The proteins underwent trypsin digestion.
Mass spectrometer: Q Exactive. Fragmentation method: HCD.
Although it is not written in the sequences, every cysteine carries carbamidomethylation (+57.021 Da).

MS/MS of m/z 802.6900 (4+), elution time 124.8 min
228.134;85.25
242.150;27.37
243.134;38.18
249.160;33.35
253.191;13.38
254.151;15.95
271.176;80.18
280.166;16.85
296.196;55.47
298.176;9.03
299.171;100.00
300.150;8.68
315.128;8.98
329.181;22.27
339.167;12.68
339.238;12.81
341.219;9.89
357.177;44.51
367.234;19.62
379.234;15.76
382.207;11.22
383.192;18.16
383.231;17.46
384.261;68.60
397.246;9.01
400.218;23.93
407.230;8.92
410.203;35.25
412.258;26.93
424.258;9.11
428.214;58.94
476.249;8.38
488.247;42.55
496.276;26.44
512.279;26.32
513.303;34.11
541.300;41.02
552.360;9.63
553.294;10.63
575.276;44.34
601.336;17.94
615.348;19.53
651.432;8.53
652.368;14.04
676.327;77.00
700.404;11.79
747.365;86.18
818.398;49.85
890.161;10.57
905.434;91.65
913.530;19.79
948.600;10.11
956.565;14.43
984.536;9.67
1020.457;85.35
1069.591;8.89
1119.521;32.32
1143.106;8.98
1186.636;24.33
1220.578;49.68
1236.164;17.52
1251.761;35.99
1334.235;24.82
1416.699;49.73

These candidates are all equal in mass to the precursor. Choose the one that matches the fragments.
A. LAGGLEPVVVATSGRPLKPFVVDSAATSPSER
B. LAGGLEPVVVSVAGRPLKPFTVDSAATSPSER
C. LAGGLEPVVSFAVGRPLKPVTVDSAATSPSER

C, that is, LAGGLEPVVSFAVGRPLKPVTVDSAATSPSER.

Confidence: 99%
Assignments: 488.247 [y4], 575.276 [y5], 676.327 [y6], 747.365 [y7], 818.398 [y8], 905.434 [y9], 1020.457 [y10], 1119.521 [y11], 1220.578 [y12], 1416.699 [y14], 553.294 [y16^3], 984.536 [y19^2], 1069.591 [y21^2], 1143.106 [y22^2], 1186.636 [y23^2], 1236.164 [y24^2], 1334.235 [y26^2], 242.150 [b3], 299.171 [b4], 412.258 [b5], 541.300 [b6], 271.176 [a4], 384.261 [a5], 513.303 [a6], 228.134 [int. GGL], 243.134 [int. LE], 280.166 [int. PVT-H2O], 296.196 [int. PVV], 298.176 [int. PVT], 339.238 [int. PLK], 357.177 [int. GGLE], 383.231 [int. PVVS], 397.246 [int. PVTV], 601.336 [int. PVVSFA]